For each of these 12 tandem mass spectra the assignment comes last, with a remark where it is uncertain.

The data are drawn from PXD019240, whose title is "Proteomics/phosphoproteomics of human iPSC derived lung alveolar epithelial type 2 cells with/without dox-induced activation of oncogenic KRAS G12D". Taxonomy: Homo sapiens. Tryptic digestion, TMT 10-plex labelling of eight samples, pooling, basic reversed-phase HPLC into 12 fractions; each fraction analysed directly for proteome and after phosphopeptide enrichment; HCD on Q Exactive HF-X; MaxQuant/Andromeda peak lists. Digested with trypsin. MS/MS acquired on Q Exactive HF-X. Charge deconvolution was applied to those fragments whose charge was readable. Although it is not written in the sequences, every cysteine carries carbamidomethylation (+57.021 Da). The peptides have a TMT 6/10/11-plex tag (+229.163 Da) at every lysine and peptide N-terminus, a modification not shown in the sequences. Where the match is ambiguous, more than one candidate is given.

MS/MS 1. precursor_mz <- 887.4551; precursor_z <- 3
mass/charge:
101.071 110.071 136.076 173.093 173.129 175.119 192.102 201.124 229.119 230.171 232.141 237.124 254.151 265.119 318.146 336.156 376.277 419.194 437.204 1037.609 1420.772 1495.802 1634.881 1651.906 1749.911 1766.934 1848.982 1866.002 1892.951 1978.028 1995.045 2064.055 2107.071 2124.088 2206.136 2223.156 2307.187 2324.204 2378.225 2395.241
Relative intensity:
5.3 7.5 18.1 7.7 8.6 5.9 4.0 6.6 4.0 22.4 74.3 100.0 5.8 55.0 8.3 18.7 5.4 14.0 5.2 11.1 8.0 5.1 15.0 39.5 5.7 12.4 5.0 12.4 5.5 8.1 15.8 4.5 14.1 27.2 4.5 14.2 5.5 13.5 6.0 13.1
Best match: no reliable match

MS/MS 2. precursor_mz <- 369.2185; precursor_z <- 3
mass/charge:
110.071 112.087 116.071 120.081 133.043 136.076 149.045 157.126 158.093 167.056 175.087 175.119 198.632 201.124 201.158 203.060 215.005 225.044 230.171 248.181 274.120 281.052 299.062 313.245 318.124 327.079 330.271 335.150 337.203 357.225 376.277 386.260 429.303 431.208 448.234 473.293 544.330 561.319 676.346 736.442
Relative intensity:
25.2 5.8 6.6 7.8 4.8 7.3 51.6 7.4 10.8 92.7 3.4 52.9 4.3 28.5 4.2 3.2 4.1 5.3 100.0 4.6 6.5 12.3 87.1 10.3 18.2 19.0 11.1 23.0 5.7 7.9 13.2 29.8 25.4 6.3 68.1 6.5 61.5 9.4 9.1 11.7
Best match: unknown

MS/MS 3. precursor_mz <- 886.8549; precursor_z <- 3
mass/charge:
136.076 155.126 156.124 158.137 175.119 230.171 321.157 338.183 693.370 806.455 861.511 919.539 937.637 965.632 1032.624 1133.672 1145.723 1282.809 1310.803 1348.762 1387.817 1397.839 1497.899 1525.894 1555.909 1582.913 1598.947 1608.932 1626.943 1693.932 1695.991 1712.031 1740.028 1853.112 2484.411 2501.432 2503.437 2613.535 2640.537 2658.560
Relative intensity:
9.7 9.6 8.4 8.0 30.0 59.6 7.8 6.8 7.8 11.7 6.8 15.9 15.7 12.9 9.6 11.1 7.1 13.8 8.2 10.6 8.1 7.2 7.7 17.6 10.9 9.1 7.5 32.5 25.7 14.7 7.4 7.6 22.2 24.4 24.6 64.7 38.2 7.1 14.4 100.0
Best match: unidentified

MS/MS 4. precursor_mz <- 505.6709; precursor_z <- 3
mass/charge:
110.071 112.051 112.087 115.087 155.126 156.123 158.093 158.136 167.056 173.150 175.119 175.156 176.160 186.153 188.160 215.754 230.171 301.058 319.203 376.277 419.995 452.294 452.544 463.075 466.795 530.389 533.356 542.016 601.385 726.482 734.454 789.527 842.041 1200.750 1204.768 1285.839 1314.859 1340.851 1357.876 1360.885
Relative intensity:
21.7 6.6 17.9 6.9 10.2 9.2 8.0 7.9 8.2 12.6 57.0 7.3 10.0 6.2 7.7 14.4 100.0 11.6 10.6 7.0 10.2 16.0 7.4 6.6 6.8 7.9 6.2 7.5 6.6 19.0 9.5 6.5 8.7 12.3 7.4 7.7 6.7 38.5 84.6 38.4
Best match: unidentified

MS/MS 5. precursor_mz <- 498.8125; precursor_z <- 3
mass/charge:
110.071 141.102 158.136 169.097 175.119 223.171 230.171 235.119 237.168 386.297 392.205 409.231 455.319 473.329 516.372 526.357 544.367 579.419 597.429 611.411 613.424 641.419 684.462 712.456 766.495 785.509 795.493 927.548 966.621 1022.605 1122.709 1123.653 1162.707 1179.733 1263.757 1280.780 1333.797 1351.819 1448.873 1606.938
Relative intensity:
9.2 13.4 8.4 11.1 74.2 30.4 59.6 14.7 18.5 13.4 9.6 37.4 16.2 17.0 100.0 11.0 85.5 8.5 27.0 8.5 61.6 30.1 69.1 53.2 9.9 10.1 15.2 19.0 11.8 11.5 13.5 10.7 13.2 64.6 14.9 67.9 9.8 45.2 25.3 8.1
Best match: no confident match

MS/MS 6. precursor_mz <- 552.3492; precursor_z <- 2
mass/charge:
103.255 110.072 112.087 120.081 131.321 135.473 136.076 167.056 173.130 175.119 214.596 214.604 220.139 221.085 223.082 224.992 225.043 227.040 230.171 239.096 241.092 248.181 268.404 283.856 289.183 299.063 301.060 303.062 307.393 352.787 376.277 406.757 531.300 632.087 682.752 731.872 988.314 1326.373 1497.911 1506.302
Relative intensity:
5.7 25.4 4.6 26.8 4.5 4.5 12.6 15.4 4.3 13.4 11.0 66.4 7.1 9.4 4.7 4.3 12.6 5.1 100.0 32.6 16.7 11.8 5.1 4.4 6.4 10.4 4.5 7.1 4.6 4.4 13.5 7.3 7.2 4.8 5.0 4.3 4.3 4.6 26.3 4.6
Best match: unknown

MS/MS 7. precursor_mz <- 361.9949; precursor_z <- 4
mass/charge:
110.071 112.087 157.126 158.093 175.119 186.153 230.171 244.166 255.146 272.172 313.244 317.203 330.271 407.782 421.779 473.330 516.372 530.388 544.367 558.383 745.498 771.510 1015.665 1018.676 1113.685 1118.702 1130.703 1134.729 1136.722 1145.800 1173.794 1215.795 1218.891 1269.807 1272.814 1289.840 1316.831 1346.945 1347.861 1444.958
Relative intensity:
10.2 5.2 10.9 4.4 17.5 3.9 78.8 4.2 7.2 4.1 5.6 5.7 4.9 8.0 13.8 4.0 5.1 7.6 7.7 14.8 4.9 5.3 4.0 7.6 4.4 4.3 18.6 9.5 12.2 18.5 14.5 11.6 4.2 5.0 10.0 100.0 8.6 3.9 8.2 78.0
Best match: SKAAKPR (0.90)
Molecular formula: C56[13C]12H120N15[15N]3O15
Error: +0.7 ppm
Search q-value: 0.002
Protein: Core histone macro-H2A.2 (MACROH2A2, Q9P0M6)
Peak assignments: 112.09 -> imm R-NH3, 158.09 -> y1-NH3, 175.12 -> y1, 230.17 -> whole tag, 255.15 -> y2-NH3, 272.17 -> y2, 317.20 -> b1, 745.50 -> b3, 771.51 -> y5, 1145.80 -> a5, 1173.79 -> b5, 1444.96 -> precursor

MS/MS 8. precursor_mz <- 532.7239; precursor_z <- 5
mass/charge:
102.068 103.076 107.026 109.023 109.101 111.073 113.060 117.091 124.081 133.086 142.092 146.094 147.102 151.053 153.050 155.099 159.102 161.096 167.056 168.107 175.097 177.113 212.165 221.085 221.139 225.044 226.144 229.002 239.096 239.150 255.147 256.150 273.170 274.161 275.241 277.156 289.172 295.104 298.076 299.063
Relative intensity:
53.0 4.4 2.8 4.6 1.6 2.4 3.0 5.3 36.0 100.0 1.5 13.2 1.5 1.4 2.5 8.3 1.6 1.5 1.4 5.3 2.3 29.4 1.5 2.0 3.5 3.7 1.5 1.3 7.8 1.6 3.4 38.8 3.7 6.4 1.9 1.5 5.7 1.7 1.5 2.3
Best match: unassigned

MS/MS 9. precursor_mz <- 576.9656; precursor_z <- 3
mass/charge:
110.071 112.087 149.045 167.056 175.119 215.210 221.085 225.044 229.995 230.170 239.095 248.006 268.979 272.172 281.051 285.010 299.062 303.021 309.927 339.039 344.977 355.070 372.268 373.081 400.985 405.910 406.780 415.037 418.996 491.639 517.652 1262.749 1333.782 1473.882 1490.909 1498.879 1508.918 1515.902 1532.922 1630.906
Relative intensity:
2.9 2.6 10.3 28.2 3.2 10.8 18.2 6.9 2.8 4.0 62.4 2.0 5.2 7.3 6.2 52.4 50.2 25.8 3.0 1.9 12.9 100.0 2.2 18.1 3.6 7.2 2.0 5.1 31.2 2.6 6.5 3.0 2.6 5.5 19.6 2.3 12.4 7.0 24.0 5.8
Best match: not identified

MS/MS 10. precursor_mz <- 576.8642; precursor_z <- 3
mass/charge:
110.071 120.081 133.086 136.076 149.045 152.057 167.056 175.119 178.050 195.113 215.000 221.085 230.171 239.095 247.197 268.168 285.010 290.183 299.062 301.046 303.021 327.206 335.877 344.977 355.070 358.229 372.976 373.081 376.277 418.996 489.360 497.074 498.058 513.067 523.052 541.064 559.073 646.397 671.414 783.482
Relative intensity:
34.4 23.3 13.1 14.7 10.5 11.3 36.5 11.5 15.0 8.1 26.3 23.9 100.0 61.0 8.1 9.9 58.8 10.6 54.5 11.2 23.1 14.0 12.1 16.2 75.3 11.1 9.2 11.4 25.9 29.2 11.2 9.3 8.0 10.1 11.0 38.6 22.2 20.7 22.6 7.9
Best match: unknown

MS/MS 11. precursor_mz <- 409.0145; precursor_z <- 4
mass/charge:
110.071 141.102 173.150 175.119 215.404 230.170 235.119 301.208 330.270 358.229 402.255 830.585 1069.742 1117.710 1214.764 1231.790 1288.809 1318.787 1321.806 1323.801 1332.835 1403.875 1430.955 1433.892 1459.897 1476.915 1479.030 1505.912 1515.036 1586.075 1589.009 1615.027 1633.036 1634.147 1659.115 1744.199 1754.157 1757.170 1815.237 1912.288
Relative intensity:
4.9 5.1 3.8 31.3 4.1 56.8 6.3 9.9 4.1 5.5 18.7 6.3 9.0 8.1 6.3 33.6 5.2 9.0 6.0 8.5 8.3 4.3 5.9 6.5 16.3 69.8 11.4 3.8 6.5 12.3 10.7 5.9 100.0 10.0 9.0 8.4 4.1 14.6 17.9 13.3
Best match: ATPGSTKKR (0.65)
Peak assignments: 175.12 -> y1, 230.17 -> whole tag, 301.21 -> b1, 402.26 -> b2, 1117.71 -> y6-NH3, 1214.76 -> y7-NH3, 1231.79 -> y7, 1332.84 -> y8, 1633.04 -> precursor

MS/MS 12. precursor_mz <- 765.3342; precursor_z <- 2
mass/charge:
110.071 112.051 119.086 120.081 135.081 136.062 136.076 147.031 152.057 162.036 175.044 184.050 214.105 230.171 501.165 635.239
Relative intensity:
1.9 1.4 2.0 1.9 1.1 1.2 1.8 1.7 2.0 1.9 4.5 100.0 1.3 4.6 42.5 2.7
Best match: no reliable match